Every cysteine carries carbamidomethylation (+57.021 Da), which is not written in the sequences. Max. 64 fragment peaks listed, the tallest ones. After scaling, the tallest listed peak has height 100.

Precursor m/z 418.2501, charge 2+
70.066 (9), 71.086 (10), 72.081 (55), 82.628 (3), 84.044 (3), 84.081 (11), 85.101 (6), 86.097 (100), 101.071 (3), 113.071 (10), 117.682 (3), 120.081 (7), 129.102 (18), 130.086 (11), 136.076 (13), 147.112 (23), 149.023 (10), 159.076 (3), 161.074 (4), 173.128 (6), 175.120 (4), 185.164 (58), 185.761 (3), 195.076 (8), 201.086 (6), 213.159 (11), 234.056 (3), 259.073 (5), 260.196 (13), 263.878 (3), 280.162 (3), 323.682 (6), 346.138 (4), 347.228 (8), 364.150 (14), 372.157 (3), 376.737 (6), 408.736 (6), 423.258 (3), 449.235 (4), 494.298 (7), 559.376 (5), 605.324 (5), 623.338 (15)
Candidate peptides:
1) VIEAYIK	high, 99%
Modified residues: none; Calculated mass: 834.4851 Da; Intensity explained: 72%; Bond coverage: 5 of 6; Measured neutral mass: 834.486 Da
Fragment matches:
70.066 9 ?
71.086 10 ?
72.081 55 imm. V
82.628 3 ?
84.044 3 imm. E-H2O
84.081 11 imm. K-NH3
85.101 6 ?
86.097 100 imm. L/I
101.071 3 ?
113.071 10 ?
117.682 3 ?
120.081 7 ?
129.102 18 y1-H2O
130.086 11 y1-NH3
136.076 13 imm. Y
147.112 23 y1
149.023 10 ?
159.076 3 ?
161.074 4 ?
173.128 6 ?
175.120 4 ?
185.164 58 a2
185.761 3 ?
195.076 8 ?
201.086 6 internal-EA
213.159 11 b2
234.056 3 ?
259.073 5 ?
260.196 13 y2
263.878 3 ?
280.162 3 ?
323.682 6 ?
346.138 4 internal-EAY-H2O
347.228 8 ?
364.150 14 internal-EAY
372.157 3 ?
376.737 6 ?
408.736 6 ?
423.258 3 y3
449.235 4 ?
494.298 7 y4
559.376 5 ?
605.324 5 y5-H2O
623.338 15 y5

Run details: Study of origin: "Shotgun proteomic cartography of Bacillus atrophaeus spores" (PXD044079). The sample was prepared from Bacillus atrophaeus ATCC 9372. The sample: strain: ATCC 9372; material: spores; extract: SDS-PAGE single band, trypsin digest. The proteins were cleaved with trypsin. The instrument used was Q Exactive HF.